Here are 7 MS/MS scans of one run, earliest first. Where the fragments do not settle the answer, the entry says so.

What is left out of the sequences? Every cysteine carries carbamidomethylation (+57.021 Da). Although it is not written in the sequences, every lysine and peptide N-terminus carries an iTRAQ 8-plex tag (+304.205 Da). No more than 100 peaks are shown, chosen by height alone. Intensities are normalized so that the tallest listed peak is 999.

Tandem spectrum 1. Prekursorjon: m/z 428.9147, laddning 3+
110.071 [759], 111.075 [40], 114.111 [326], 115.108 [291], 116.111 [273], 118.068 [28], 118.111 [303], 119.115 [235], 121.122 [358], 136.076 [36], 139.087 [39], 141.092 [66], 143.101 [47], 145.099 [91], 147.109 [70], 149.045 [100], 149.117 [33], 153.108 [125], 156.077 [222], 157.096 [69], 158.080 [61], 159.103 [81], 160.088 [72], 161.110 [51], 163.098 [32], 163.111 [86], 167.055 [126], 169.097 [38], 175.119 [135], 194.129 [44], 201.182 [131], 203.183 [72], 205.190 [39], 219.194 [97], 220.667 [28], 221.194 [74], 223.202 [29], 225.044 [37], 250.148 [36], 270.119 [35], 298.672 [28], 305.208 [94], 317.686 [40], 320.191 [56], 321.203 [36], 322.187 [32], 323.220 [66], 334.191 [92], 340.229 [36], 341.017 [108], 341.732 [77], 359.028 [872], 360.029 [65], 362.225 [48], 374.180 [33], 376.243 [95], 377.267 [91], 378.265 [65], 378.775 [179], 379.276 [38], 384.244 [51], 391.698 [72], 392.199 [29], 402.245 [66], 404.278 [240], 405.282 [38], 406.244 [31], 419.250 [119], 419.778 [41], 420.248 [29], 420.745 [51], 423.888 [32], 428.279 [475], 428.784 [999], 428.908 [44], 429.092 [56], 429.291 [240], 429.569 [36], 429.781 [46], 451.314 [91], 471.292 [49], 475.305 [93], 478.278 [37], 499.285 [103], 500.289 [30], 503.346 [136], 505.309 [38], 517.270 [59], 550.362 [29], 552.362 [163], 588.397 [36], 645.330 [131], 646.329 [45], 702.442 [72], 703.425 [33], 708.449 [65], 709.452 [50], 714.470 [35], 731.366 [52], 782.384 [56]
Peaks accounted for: y1 +R (175.119), y3 +NI (402.245), y4 +D (517.270), y5 +Q (645.330), y6 +H (782.384), y6++ (391.698), b1 +V (404.278), b2 +V (503.346), H immonium (110.071), tag reporter (114.111), tag reporter (115.108), tag reporter (116.111), tag reporter (118.111), tag reporter (119.115), tag reporter (121.122), H immonium 13C (111.075), y6++ 13C (392.199), b1 13C (405.282), y5 13C (646.329)
Best match: VVHQDNIR
Estimated probability: 0.80
Other candidates: none of these, 0.20

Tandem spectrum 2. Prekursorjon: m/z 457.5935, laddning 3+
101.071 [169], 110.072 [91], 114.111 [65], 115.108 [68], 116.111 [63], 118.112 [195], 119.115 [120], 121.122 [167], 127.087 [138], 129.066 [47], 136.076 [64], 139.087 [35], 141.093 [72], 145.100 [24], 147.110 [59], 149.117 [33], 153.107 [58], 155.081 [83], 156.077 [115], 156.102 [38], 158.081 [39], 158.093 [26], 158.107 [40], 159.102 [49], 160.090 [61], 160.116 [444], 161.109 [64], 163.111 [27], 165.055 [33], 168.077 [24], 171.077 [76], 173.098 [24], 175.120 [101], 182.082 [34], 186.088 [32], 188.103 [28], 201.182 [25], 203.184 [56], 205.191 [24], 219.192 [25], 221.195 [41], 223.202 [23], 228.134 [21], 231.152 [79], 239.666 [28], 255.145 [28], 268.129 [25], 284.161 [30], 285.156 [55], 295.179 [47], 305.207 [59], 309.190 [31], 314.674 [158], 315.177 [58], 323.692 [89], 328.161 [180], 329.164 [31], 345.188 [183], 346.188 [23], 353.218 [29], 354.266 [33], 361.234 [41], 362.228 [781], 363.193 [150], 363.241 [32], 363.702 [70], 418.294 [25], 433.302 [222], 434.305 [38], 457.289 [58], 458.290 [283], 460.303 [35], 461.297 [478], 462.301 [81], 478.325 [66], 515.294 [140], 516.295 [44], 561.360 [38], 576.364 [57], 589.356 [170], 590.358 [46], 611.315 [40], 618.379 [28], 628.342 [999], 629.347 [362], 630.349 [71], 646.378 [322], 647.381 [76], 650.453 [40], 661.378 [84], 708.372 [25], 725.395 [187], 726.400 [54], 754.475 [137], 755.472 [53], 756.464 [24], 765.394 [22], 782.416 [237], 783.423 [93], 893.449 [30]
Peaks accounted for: none made
Best match: none found

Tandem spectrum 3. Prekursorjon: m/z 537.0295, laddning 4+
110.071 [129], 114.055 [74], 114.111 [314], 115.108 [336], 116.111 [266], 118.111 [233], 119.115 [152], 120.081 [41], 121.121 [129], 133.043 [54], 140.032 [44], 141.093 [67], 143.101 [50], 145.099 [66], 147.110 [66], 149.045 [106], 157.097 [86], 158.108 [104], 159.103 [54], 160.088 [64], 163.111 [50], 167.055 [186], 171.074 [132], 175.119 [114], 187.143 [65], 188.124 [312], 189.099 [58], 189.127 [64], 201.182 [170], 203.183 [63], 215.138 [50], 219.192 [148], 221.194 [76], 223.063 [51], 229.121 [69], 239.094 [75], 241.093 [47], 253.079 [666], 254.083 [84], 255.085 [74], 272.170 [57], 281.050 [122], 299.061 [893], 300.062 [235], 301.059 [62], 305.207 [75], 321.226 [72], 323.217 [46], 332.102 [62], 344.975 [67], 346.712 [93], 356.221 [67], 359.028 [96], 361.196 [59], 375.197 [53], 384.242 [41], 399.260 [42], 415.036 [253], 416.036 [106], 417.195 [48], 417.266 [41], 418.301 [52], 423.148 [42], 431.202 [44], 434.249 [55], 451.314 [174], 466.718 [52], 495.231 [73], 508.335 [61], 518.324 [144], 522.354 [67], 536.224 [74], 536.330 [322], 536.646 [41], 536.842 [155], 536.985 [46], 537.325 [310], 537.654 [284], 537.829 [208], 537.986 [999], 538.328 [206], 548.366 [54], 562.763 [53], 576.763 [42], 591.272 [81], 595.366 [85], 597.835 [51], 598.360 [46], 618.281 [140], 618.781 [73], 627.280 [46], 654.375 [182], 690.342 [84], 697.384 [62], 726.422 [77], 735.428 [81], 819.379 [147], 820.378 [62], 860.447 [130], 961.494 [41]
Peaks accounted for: y1 +K (451.314), y2 +G (508.335), y3 +S (595.366), y4++ +P (346.712), b4++ (431.202), b5++ +A (466.718), b6++ +G (495.231), b7++ +Y (576.763), b8++ +T (627.280), b12++ (819.379), b8-H2O++ (618.281), H immonium (110.071), C(cam) immonium (133.043), tag reporter (114.111), tag reporter (115.108), tag reporter (116.111), tag reporter (118.111), tag reporter (119.115), tag reporter (121.121), b8-H2O++ 13C (618.781)
Best match: CVCHAGYTLSPSGK
Estimated probability: 0.90
Modified residues: only the fixed ones | Intensity explained: 21% | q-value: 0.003 | Order not fixed by the main ion series: C1-H4, L9-S10

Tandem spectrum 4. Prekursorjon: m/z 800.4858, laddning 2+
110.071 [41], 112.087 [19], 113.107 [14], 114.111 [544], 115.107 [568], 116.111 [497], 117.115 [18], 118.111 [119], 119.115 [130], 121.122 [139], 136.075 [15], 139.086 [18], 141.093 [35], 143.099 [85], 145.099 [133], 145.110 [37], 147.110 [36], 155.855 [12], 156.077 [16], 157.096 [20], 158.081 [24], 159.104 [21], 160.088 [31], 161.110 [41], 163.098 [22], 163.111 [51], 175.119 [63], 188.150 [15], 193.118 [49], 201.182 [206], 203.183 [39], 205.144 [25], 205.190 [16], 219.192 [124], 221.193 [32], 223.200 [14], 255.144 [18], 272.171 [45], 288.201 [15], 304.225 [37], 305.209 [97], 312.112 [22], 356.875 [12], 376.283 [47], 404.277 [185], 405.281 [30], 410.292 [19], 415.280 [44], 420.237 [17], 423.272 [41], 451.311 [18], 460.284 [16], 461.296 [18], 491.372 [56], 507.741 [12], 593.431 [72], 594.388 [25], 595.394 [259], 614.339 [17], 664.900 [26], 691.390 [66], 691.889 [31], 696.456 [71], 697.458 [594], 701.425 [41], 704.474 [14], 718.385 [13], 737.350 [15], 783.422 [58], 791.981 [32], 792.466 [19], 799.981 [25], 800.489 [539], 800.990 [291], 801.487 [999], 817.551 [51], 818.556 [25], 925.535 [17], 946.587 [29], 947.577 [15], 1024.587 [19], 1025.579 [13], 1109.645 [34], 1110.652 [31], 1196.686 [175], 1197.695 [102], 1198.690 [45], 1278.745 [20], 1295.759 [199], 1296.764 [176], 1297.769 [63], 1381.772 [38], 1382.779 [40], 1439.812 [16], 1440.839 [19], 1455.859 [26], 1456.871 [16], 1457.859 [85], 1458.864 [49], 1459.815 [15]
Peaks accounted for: y1 +R (175.119), y2 +P (272.171), y3 +K (704.474), y4 +L (817.551), y5 +E (946.587), y6 +Y (1109.645), y7 +S (1196.686), b1 +V (404.277), b4 +SYE (783.422), b6++ +LK (664.900), y2-NH3 (255.144), a1 (376.283), precursor-NH3++ (791.981), R-NH3 immonium (112.087), Y immonium (136.075), tag ion (305.209), tag reporter (113.107), tag reporter (114.111), tag reporter (115.107), tag reporter (116.111), tag reporter (117.115), tag reporter (118.111), tag reporter (119.115), tag reporter (121.122), b1 13C (405.281), y4 13C (818.556), y6 13C (1110.652), y7 13C (1197.695), y7 13C2 (1198.690)
Best match: VSYELKPR
Estimated probability: 0.95
Modified residues: only the fixed ones | Intensity explained: 37% | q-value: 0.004 | Order not fixed by the main ion series: none

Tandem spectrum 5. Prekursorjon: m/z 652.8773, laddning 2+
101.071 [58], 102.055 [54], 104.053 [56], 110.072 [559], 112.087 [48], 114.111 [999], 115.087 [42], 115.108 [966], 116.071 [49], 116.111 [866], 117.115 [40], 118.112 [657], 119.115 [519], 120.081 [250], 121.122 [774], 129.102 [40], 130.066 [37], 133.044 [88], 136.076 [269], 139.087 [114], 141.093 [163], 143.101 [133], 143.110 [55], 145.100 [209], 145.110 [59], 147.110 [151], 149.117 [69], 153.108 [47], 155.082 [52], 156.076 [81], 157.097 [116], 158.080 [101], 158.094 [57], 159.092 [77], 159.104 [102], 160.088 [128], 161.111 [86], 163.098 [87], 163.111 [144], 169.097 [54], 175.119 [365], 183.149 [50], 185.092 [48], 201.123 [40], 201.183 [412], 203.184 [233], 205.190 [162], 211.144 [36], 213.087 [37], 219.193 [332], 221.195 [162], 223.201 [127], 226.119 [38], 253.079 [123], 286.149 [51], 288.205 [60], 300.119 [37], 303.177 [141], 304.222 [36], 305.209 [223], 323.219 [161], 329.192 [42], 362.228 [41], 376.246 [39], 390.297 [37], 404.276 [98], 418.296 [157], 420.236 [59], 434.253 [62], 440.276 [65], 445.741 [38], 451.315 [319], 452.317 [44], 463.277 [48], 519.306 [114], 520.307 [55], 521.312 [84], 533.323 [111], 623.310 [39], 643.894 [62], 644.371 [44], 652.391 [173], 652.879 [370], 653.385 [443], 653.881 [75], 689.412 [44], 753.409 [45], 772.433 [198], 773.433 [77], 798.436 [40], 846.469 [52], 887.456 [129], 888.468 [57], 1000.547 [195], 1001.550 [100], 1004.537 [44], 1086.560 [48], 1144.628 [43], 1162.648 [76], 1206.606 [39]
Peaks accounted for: y1 +R (175.119), y2 +Q (303.177), y7 (772.433), y8 +D (887.456), b1 +I (418.296), b2 +D (533.323), b4 +GV (689.412), y1-NH3 (158.094), y2-NH3 (286.149), a1 (390.297), precursor++ (652.879), Q immonium (101.071), E immonium (102.055), R-NH3 immonium (112.087), tag reporter (114.111), tag reporter (115.108), tag reporter (116.111), tag reporter (117.115), tag reporter (118.112), tag reporter (119.115), tag reporter (121.122), precursor++ 13C (653.385), precursor++ 13C2 (653.881), y7 13C (773.433)
Best match: IDGVLAEQR
Estimated probability: 0.65
Other candidates: none of these, 0.35

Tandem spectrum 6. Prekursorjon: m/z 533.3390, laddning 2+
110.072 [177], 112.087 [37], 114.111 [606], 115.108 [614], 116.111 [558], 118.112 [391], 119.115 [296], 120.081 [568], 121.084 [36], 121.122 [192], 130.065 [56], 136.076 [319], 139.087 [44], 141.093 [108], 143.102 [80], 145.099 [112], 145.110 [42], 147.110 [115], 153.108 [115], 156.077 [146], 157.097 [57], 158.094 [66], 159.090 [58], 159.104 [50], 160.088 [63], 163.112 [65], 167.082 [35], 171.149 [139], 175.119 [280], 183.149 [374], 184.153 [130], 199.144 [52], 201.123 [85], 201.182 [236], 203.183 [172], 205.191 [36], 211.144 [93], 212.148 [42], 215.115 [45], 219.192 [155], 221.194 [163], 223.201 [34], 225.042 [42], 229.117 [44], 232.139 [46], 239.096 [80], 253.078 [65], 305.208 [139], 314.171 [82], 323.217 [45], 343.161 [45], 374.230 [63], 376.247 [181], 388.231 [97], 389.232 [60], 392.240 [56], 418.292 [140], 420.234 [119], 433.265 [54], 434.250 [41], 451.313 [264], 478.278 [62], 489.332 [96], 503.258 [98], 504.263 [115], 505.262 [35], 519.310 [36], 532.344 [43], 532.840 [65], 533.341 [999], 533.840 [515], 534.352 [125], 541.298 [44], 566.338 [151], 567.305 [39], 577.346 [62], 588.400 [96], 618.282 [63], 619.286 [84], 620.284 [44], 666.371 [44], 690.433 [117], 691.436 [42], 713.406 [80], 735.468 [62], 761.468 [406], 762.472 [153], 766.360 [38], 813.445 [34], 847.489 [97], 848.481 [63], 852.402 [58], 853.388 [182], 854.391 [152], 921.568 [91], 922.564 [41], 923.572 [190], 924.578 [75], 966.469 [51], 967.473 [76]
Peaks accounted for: y1 +R (175.119), y2 +G (232.139), y4 +FV (478.278), y5 +V (577.346), y6 +L (690.433), b1 +A (376.247), b2 +L (489.332), b3 +V (588.400), b4 +F (735.468), y1-NH3 (158.094), y2-NH3 (215.115), precursor++ (533.341), R-NH3 immonium (112.087), tag reporter (114.111), tag reporter (115.108), tag reporter (116.111), tag reporter (118.112), tag reporter (119.115), tag reporter (121.122), precursor++ 13C (533.840), y6 13C (691.436)
Best match: ALVFVGR
Estimated probability: 0.80
Other candidates: none of these, 0.20

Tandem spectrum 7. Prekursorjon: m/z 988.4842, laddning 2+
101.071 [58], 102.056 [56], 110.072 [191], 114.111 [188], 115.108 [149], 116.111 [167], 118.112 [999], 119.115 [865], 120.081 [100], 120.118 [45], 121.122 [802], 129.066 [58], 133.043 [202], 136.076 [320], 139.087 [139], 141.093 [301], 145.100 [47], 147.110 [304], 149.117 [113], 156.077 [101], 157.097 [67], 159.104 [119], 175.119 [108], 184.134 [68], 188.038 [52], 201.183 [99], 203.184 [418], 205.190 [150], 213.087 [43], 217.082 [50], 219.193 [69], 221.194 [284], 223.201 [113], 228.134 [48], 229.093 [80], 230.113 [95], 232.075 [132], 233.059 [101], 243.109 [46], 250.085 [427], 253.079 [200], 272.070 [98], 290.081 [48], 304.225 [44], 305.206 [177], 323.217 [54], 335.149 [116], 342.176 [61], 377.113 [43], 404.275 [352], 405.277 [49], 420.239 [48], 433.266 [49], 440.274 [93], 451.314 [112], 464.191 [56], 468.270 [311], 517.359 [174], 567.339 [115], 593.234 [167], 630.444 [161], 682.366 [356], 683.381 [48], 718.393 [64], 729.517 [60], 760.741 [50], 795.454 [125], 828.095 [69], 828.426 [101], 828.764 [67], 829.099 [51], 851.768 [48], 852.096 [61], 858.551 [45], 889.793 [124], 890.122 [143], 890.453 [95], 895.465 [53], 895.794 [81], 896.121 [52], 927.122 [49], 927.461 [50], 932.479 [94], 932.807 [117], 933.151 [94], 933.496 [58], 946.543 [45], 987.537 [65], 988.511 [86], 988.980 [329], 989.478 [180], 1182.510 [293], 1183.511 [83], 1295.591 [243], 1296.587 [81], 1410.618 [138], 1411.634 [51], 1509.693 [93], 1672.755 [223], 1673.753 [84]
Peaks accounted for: none made
Best match: not identified
Part of the spectrum fits: YVDLPYLTDEECR (2+), giving y1 (175.119), y2 (335.149), y3 (464.191), y4 (593.234), b4 (795.454), y9 (1182.510), y10 (1295.591), y11 (1410.618), y12 (1509.693)

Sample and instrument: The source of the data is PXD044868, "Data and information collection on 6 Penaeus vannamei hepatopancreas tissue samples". Sample origin: Penaeus vannamei. Recorded for this sample: material: hepatopancreas; treatment: white spot syndrome virus infection; time: 12 h post infection. The peptides result from digestion with trypsin. Recorded on Q Exactive HF.